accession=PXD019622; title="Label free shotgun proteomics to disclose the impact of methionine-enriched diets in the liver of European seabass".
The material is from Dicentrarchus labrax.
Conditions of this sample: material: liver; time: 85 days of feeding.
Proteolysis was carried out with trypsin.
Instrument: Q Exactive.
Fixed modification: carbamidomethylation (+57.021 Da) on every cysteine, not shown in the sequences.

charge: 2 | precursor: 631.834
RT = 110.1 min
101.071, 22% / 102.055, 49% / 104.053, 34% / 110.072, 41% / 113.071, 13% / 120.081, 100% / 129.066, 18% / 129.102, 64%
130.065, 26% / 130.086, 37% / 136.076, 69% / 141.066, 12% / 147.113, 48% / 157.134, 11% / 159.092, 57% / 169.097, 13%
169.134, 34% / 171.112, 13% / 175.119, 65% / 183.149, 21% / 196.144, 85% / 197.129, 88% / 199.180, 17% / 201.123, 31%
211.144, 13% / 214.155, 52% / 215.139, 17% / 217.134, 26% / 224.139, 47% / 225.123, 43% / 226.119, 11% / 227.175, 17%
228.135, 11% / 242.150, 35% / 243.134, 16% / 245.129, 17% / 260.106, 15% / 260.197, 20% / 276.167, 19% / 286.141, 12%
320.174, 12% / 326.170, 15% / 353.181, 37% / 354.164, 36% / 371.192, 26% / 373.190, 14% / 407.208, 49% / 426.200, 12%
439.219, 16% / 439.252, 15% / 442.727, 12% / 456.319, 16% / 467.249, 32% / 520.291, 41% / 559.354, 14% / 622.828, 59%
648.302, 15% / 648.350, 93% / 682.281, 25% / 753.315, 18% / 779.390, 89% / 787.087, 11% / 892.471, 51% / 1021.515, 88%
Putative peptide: QLELMQIMTR, high, 99%
Modified residues: none
Bond coverage: 8 of 9
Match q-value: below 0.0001
Protein: Caspase-3 (CASP3, A0A8C4H3N6)
Protein's organism: Dicentrarchus labrax
Precursor neutral mass: 1261.653 Da
Fragment assignments: 101.071 [a1]; 102.055 [E immonium]; 104.053 [M immonium]; 175.119 [y1]; 214.155 [a2]; 215.139 [LE-28 internal]; 224.139 [b2-18]; 225.123 [b2-17]; 242.150 [b2]; 243.134 [LE internal]; 260.106 [MQ internal]; 276.167 [y2]; 353.181 [b3-18]; 354.164 [b3-17]; 371.192 [b3]; 373.190 [LMQ internal]; 407.208 [y3]; 467.249 [b4-17]; 520.291 [y4]; 622.828 [precursor-18(2+)]; 648.350 [y5]; 779.390 [y6]; 892.471 [y7]; 1021.515 [y8]